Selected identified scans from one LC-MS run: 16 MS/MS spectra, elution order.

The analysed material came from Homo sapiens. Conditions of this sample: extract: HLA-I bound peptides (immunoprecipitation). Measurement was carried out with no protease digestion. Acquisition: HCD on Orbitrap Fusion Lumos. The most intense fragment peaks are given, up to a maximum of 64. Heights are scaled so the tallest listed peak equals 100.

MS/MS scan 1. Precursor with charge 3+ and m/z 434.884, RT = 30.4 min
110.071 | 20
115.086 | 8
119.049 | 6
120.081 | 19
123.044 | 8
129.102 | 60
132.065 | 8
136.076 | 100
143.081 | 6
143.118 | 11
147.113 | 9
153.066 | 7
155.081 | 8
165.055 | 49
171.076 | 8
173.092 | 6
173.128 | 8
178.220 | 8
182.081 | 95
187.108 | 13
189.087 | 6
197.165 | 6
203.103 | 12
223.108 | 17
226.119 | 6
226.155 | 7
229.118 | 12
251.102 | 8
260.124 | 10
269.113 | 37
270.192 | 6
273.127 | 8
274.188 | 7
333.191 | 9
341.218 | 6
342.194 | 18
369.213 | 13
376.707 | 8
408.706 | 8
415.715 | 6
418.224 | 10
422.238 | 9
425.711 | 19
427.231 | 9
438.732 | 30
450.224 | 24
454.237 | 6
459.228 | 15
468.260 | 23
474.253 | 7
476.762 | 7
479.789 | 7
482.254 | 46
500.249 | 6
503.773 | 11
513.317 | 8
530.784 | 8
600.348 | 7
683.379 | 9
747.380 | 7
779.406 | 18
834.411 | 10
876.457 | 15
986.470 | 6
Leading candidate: RIKDSM[Oxidation]STVSY
Estimated probability: 99%
Monoisotopic mass: 1301.6286 Da | Matched intensity: 32% | Stretches of unproven order: R1-I2, K3-D4, T8-V9
Fragment assignments:
182.081	y1
269.113	y2
270.192	b2
513.317	b4
600.348	b5
747.380	b6
834.411	b7
251.102	y2-H2O
683.379	b6-CH4SO
408.706	b7-H2O++
459.228	b8-H2O++
136.076	imm Y

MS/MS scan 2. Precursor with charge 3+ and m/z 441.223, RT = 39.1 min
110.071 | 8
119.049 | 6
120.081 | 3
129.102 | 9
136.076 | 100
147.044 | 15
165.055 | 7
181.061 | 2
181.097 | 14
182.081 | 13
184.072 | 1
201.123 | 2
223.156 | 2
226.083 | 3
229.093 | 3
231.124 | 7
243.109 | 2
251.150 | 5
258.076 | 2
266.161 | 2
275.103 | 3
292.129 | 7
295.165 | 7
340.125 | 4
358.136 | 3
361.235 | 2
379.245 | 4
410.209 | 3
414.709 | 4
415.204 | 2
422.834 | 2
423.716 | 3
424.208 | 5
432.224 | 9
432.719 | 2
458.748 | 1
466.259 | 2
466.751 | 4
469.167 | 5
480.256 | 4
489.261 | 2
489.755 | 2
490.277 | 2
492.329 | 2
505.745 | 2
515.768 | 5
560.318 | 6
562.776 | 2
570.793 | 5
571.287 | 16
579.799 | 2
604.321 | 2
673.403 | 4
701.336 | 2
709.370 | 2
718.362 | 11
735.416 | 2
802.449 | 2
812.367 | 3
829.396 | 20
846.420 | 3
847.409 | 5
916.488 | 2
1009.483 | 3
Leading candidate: YQNNEIKHIY
Estimated probability: 99%
Monoisotopic mass: 1320.6463 Da | Matched intensity: 57% | Stretches of unproven order: none
Fragment assignments:
182.081	y1
295.165	y2
432.224	y3
560.318	y4
673.403	y5
802.449	y6
916.488	y7
458.748	y7++
515.768	y8++
579.799	y9++
292.129	b2
570.793	b9++
571.287	y9-NH3++
275.103	b2-NH3
1009.483	b8-H2O
223.156	int. HI-CO
229.093	int. NN
243.109	int. QN
251.150	int. HI
266.161	int. KH
340.125	int. NNE-H2O
358.136	int. NNE
379.245	int. IKH
492.329	int. IKHI
110.071	imm H
136.076	imm Y

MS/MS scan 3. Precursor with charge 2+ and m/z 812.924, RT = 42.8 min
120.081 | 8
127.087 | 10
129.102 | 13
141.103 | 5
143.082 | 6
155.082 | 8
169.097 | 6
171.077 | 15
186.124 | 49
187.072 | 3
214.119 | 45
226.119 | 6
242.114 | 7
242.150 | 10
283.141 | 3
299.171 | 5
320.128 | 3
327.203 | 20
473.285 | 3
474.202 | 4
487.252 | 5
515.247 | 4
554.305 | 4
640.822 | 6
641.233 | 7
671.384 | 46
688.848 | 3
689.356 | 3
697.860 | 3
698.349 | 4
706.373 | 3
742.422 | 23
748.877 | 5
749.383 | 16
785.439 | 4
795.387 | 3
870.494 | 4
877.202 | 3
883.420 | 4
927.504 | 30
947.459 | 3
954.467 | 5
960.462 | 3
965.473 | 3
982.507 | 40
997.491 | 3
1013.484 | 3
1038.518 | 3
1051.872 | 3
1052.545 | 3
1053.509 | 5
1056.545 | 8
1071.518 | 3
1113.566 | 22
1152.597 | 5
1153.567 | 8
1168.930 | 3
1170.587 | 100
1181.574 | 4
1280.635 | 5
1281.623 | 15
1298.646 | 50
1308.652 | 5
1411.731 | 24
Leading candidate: NVLQGGEGQAPTRQAV
Estimated probability: 99%
Monoisotopic mass: 1623.8329 Da | Matched intensity: 69% | Stretches of unproven order: N1-V2, G8-Q9, P11-T12, R13-V16
Fragment assignments:
473.285	y4
671.384	y6
742.422	y7
927.504	y9
1056.545	y10
1113.566	y11
1170.587	y12
1298.646	y13
1411.731	y14
706.373	y14++
214.119	b2
327.203	b3
698.349	b7
883.420	b9
954.467	b10
299.171	y3-H2O
1153.567	y12-NH3
1280.635	y13-H2O
1281.623	y13-NH3
640.822	y13-H2O++
697.860	y14-NH3++
186.124	a2
141.103	int. AP-CO
169.097	int. AP
187.072	int. GE
242.150	int. LQ
554.305	int. PTRQA

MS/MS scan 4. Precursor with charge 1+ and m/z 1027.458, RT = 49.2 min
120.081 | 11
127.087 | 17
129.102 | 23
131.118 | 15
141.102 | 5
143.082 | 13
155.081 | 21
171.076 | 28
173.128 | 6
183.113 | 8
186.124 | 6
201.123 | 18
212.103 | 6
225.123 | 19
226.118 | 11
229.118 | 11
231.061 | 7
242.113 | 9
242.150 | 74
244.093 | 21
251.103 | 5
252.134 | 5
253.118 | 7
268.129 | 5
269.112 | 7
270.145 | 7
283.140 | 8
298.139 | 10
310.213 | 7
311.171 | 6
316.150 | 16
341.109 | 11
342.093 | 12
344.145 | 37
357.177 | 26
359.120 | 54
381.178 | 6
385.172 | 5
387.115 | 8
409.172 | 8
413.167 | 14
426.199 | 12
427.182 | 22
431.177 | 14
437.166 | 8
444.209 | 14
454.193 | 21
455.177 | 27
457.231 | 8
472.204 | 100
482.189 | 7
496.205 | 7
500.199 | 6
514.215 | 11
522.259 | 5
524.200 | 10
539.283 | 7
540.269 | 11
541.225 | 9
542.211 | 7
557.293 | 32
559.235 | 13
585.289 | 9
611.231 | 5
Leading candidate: LQDDISSSY
Estimated probability: 99%
Monoisotopic mass: 1026.4506 Da | Matched intensity: 47% | Stretches of unproven order: L1-Q2, S8-Y9
Fragment assignments:
269.112	y2
242.150	b2
357.177	b3
472.204	b4
585.289	b5
251.103	y2-H2O
454.193	b4-H2O
455.177	b4-NH3
444.209	a4
557.293	a5
298.139	int. DIS-H2O
316.150	int. DIS
344.145	int. DDI
359.120	int. QDD
431.177	int. DDIS

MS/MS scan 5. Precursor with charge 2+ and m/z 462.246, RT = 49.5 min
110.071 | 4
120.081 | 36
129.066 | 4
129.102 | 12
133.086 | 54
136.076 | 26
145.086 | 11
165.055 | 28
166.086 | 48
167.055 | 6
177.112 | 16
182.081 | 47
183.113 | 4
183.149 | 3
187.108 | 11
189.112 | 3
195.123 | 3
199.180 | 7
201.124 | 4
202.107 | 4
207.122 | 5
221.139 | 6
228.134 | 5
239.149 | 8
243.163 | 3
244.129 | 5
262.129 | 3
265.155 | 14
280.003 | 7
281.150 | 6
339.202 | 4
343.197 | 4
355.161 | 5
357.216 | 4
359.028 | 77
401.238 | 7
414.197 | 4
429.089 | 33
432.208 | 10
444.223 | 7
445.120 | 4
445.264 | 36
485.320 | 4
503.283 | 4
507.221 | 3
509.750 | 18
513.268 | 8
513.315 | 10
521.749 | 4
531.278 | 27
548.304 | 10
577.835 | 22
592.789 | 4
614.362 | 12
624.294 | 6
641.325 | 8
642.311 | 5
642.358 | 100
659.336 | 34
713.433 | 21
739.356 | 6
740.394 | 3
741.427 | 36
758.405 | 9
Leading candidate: KDSTVQVF
Estimated probability: 99%
Monoisotopic mass: 922.4760 Da | Matched intensity: 23% | Stretches of unproven order: K1-D2, S3-T4
Fragment assignments:
166.086	y1
265.155	y2
244.129	b2
432.208	b4
531.278	b5
659.336	b6
758.405	b7
414.197	b4-H2O
513.268	b5-H2O
641.325	b6-H2O
642.311	b6-NH3
740.394	b7-H2O
503.283	a5
120.081	imm F

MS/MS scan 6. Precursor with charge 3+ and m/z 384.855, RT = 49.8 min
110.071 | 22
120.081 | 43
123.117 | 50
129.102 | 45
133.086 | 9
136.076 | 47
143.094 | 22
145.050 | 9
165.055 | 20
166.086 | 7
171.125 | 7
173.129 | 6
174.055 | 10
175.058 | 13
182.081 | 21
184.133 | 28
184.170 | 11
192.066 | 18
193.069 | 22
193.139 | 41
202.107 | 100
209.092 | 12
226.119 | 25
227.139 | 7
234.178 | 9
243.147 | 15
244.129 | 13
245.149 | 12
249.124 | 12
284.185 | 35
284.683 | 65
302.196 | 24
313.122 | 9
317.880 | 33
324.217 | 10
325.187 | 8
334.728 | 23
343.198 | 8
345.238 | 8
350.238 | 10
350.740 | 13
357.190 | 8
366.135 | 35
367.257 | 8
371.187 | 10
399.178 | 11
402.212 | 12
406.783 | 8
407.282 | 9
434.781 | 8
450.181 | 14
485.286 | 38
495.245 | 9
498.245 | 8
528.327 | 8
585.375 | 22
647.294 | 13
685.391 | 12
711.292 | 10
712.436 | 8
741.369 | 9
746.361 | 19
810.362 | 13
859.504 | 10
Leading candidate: VDKVNFHM[Oxidation]F
Estimated probability: 90%
Monoisotopic mass: 1151.5434 Da | Matched intensity: 15% | Stretches of unproven order: V1-K3, N5-F6
Fragment assignments:
166.086	y1
313.122	y2
450.181	y3
711.292	y5
810.362	y6
343.198	b3
249.124	y2-CH4SO
647.294	y5-CH4SO
746.361	y6-CH4SO
325.187	b3-H2O
110.071	imm H
120.081	imm F

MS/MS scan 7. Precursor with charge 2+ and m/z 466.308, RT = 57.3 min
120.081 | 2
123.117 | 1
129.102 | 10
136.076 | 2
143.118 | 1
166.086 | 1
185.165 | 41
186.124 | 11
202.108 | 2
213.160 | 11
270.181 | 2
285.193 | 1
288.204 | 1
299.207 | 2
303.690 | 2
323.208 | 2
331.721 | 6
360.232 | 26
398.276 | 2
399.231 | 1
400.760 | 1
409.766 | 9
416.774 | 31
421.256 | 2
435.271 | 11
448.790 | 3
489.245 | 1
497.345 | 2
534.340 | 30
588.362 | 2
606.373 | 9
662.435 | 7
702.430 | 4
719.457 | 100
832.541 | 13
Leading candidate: VLGKVFRL
Estimated probability: 99%
Monoisotopic mass: 930.6015 Da | Matched intensity: 87% | Stretches of unproven order: none
Fragment assignments:
288.204	y2
435.271	y3
534.340	y4
662.435	y5
331.721	y5++
719.457	y6
360.232	y6++
832.541	y7
416.774	y7++
213.160	b2
270.181	b3
398.276	b4
497.345	b5
400.760	b7++
323.208	y5-NH3++
702.430	y6-NH3
185.165	a2
186.124	int. GK
285.193	int. GKV
299.207	int. LGK
120.081	imm F

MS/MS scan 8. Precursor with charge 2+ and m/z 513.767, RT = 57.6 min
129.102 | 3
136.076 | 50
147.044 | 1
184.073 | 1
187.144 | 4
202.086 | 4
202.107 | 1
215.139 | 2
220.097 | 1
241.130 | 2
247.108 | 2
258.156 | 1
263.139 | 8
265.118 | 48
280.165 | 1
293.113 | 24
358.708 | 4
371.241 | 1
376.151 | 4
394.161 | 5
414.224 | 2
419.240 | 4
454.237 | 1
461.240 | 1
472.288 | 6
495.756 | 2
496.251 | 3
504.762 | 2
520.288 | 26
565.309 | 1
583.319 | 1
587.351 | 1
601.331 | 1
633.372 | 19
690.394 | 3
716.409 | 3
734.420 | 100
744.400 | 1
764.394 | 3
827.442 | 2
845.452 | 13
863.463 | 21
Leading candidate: YETLTRPF
Estimated probability: 99%
Monoisotopic mass: 1025.5182 Da | Matched intensity: 91% | Stretches of unproven order: P7-F8
Fragment assignments:
263.139	y2
419.240	y3
520.288	y4
633.372	y5
734.420	y6
863.463	y7
293.113	b2
394.161	b3
764.394	b6
716.409	y6-H2O
358.708	y6-H2O++
845.452	y7-H2O
376.151	b3-H2O
265.118	a2
504.762	precursor-H2O++
187.144	int. TL-CO
215.139	int. TL
258.156	int. TR
371.241	int. LTR
472.288	int. TLTR
136.076	imm Y

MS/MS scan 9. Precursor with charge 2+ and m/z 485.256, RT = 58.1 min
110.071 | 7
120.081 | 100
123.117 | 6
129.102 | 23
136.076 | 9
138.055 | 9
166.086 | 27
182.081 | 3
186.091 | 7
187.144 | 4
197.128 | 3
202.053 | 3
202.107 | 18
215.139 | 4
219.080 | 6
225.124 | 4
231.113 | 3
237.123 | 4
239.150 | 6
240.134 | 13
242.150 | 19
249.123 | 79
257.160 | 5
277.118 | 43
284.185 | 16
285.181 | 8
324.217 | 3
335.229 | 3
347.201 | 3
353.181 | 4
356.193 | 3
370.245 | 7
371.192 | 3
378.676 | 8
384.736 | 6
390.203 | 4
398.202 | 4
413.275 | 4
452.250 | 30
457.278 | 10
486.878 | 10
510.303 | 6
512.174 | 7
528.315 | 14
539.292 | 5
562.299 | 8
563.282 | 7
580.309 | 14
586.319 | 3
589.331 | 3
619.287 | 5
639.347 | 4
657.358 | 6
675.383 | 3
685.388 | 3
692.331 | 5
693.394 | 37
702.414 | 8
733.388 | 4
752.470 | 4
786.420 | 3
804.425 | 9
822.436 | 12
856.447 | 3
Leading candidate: FELQKSAF
Estimated probability: 99%
Monoisotopic mass: 968.4967 Da | Matched intensity: 62% | Stretches of unproven order: K5-S6
Fragment assignments:
166.086	y1
237.123	y2
452.250	y4
580.309	y5
693.394	y6
347.201	y6++
822.436	y7
277.118	b2
390.203	b3
733.388	b6
804.425	b7
562.299	y5-H2O
563.282	y5-NH3
675.383	y6-H2O
786.420	b7-H2O
249.123	a2
242.150	int. LQ
257.160	int. QK
353.181	int. ELQ-H2O
370.245	int. LQK
371.192	int. ELQ
457.278	int. LQKS
120.081	imm F

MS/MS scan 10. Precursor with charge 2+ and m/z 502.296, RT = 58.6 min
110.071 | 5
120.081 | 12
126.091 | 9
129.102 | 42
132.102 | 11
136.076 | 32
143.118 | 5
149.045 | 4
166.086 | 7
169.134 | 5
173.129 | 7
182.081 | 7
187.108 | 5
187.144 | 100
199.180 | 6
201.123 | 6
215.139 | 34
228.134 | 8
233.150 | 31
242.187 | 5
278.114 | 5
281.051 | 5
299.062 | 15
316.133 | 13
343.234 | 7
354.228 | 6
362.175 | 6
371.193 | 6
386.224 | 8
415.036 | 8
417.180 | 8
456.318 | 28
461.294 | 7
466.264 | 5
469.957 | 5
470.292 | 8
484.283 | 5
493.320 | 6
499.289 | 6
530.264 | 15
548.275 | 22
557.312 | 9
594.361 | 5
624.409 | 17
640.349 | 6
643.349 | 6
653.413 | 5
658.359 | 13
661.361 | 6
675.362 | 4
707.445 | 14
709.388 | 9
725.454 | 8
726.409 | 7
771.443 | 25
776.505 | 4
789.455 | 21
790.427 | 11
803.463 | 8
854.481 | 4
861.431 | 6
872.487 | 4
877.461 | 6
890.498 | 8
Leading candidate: TLKIPAM[Oxidation]TI
Estimated probability: 99%
Monoisotopic mass: 1002.5784 Da | Matched intensity: 53% | Stretches of unproven order: T1-L2, P5-A6
Fragment assignments:
132.102	y1
233.150	y2
548.275	y5
661.361	y6
789.455	y7
215.139	b2
343.234	b3
456.318	b4
624.409	b6
771.443	b7
386.224	b7++
872.487	b8
362.175	y3-H2O
530.264	y5-H2O
643.349	y6-H2O
725.454	y7-CH4SO
707.445	b7-CH4SO
854.481	b8-H2O
187.144	a2
242.187	int. LK
316.133	int. PAM[Oxidation]
417.180	int. PAM[Oxidation]T

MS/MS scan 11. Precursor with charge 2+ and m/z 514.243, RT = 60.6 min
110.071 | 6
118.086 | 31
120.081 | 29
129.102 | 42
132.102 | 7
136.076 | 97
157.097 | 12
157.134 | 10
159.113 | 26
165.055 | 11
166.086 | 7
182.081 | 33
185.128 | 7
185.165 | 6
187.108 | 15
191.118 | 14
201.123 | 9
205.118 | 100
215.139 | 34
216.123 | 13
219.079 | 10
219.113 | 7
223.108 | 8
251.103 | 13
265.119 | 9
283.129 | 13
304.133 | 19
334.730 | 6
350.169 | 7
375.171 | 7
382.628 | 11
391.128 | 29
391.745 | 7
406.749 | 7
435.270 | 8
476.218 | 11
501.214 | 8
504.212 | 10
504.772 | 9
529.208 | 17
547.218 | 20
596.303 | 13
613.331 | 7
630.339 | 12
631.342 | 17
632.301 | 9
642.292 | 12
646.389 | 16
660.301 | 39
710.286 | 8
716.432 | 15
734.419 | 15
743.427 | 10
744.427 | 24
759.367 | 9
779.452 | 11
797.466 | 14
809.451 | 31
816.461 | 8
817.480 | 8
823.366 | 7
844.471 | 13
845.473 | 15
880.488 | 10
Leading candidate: GVM[Oxidation]AGDIYSV
Estimated probability: 99%
Monoisotopic mass: 1026.4692 Da | Matched intensity: 47% | Stretches of unproven order: G1-V2, G5-D6
Fragment assignments:
118.086	y1
205.118	y2
157.097	b2
304.133	b3
375.171	b4
547.218	b6
660.301	b7
823.366	b8
187.108	y2-H2O
350.169	y3-H2O
529.208	b6-H2O
596.303	b7-CH4SO
642.292	b7-H2O
759.367	b8-CH4SO
129.102	a2
219.079	int. M[Oxidation]A
223.108	int. YS-CO
251.103	int. YS
391.128	int. M[Oxidation]AGD
136.076	imm Y

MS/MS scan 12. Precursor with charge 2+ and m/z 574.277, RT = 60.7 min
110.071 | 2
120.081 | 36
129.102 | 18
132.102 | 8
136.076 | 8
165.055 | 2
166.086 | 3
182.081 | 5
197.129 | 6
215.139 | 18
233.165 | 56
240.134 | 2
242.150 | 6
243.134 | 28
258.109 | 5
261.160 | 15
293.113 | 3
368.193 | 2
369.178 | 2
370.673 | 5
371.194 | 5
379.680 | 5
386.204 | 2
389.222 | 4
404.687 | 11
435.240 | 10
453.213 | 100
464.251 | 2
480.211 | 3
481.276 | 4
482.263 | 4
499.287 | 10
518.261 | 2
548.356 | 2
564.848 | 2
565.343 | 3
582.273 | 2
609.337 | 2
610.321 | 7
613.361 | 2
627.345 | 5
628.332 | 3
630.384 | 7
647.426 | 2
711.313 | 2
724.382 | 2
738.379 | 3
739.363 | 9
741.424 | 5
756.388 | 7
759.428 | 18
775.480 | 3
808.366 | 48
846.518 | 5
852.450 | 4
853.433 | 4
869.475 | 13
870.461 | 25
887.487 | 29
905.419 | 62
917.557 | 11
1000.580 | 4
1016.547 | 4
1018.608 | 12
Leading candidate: IEPPERMEF
Estimated probability: 99%
Monoisotopic mass: 1146.5379 Da | Matched intensity: 44% | Stretches of unproven order: I1-E2, R6-E8
Fragment assignments:
166.086	y1
582.273	y4
711.313	y5
808.366	y6
404.687	y6++
905.419	y7
453.213	y7++
243.134	b2
215.139	a2
120.081	imm F
Further peaks fit a co-eluting peptide: FLQEKLQEI, 2+, precursor 574.32. Ions: y1 132.102, b2 261.160, b4 518.261, y5 630.384, y6 759.428, y7 887.487, b8 1016.547

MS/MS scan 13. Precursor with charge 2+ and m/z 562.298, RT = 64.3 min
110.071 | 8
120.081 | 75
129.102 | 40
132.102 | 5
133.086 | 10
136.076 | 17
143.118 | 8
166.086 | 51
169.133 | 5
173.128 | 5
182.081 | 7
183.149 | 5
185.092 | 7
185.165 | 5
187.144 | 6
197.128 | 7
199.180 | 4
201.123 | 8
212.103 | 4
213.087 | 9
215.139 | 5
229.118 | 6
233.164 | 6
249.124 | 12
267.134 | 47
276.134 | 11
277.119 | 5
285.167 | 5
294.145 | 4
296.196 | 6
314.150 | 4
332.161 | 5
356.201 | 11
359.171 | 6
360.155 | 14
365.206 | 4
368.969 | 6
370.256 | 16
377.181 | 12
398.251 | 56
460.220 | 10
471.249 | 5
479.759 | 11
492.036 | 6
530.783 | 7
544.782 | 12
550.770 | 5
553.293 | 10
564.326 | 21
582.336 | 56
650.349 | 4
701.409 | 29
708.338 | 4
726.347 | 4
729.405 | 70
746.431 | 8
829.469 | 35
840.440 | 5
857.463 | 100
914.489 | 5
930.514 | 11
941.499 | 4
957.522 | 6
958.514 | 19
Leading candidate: RQLPSFQTF
Estimated probability: 99%
Monoisotopic mass: 1122.5822 Da | Matched intensity: 73% | Stretches of unproven order: R1-Q2, P4-S5
Fragment assignments:
166.086	y1
267.134	y2
726.347	y6
285.167	b2
398.251	b3
582.336	b5
729.405	b6
365.206	b6++
857.463	b7
958.514	b8
479.759	b8++
249.124	y2-H2O
377.181	y3-H2O
708.338	y6-H2O
564.326	b5-H2O
356.201	b6-H2O++
840.440	b7-NH3
471.249	b8-NH3++
370.256	a3
701.409	a6
829.469	a7
930.514	a8
553.293	precursor-H2O++
185.092	int. PS
276.134	int. FQ
314.150	int. PSF-H2O
332.161	int. PSF
460.220	int. PSFQ
120.081	imm F

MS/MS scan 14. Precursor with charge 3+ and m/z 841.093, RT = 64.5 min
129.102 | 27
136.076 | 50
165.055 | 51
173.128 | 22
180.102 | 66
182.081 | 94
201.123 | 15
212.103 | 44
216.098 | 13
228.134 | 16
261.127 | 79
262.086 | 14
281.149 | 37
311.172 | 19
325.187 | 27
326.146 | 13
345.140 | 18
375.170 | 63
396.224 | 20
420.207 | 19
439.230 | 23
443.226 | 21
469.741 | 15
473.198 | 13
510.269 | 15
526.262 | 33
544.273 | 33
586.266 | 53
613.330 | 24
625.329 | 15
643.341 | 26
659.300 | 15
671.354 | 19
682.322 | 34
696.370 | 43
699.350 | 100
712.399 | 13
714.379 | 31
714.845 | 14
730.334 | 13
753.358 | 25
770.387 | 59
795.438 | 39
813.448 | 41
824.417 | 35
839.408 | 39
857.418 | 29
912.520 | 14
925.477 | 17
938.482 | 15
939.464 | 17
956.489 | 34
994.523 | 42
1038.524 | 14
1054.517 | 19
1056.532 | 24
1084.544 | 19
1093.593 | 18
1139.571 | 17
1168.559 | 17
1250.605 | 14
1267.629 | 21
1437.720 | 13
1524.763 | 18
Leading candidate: LM[Oxidation]NPNIASVQTNEVGLKQADTVY
Estimated probability: 99%
Monoisotopic mass: 2520.2530 Da | Matched intensity: 63% | Stretches of unproven order: L1-M2, P4-N5, T11-E13, G15-L16, K17-T21
Fragment assignments:
182.081	y1
281.149	y2
824.417	y7
994.523	y9
1093.593	y10
1437.720	y13
261.127	b2
375.170	b3
586.266	b5
699.350	b6
770.387	b7
857.418	b8
956.489	b9
1084.544	b10
311.172	b3-CH4SO
682.322	b6-NH3
753.358	b7-NH3
839.408	b8-H2O
938.482	b9-H2O
939.464	b9-NH3
1168.559	b11-NH3
671.354	a6
173.128	int. TV-CO
201.123	int. TV
212.103	int. NP
216.098	int. TN
228.134	int. NI
262.086	int. M[Oxidation]N
325.187	int. PNI
326.146	int. NPN
345.140	int. TNE
396.224	int. PNIA
439.230	int. NPNI
443.226	int. VQTN
473.198	int. QTNE
136.076	imm Y

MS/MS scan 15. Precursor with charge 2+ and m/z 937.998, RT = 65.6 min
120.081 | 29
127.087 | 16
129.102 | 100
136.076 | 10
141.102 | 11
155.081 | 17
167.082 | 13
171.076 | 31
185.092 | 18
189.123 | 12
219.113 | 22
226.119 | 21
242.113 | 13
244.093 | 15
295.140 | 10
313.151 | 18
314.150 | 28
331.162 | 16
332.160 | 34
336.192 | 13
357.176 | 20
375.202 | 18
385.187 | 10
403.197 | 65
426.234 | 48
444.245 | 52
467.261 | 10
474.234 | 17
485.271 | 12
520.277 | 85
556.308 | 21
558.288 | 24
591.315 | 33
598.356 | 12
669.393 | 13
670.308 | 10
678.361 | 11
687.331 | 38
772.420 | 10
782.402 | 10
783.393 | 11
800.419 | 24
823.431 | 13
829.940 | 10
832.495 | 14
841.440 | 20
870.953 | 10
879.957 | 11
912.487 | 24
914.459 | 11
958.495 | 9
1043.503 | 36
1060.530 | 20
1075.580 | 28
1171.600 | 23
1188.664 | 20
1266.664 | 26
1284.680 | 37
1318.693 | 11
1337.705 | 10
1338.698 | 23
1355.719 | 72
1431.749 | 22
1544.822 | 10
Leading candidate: SDKLNEINEKIAPSFAV
Estimated probability: 99%
Monoisotopic mass: 1873.9785 Da | Matched intensity: 69% | Stretches of unproven order: S1-K3, P13-S14, A16-V17
Fragment assignments:
189.123	y2
336.192	y3
520.277	y5
591.315	y6
832.495	y8
1075.580	y10
1188.664	y11
1431.749	y13
1544.822	y14
331.162	b3
444.245	b4
558.288	b5
687.331	b6
800.419	b7
914.459	b8
1043.503	b9
1171.600	b10
1284.680	b11
1355.719	b12
678.361	b12++
313.151	b3-H2O
426.234	b4-H2O
670.308	b6-NH3
782.402	b7-H2O
783.393	b7-NH3
1266.664	b11-H2O
1337.705	b12-H2O
1338.698	b12-NH3
772.420	a7
167.082	int. PS-H2O
185.092	int. PS
219.113	int. FA
244.093	int. NE
314.150	int. PSF-H2O
332.160	int. PSF
357.176	int. LNE
403.197	int. APSF
485.271	int. KLNE
120.081	imm F

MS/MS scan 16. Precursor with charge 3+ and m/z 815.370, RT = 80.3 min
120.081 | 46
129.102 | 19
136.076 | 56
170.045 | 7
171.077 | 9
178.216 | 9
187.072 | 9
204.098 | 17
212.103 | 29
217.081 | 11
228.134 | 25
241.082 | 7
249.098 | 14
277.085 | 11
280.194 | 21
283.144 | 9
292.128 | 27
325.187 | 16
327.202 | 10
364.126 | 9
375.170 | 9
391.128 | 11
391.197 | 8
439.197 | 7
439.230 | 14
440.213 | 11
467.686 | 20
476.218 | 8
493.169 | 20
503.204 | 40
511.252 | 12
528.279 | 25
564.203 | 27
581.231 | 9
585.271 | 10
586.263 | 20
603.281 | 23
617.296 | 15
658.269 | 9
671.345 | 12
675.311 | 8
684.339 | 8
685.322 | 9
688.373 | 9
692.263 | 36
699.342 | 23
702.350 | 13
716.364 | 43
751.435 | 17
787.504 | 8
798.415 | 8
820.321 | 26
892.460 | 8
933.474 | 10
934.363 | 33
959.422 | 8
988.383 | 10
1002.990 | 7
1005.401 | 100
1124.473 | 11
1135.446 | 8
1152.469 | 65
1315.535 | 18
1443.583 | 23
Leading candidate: [Gln->pyro-Glu]-QHDEAQQNAFYQVLNM[Oxidation]PNLNA
Estimated probability: 99%
Monoisotopic mass: 2443.0863 Da | Matched intensity: 67% | Stretches of unproven order: Q1-H2, V13-N15, P17-L19, N20-A21
Fragment assignments:
204.098	y2
528.279	y5
675.311	y6
249.098	b2
364.126	b3
493.169	b4
564.203	b5
692.263	b6
820.321	b7
934.363	b8
467.686	b8++
1005.401	b9
503.204	b9++
1152.469	b10
1315.535	b11
658.269	b11++
1443.583	b12
187.072	y2-NH3
511.252	y5-NH3
988.383	b9-NH3
1135.446	b10-NH3
1124.473	a10
212.103	int. PN
228.134	int. QV
292.128	int. YQ
325.187	int. PNL
327.202	int. VLN
375.170	int. LNM[Oxidation]
391.197	int. YQV
439.197	int. FYQ
439.230	int. PNLN
120.081	imm F
136.076	imm Y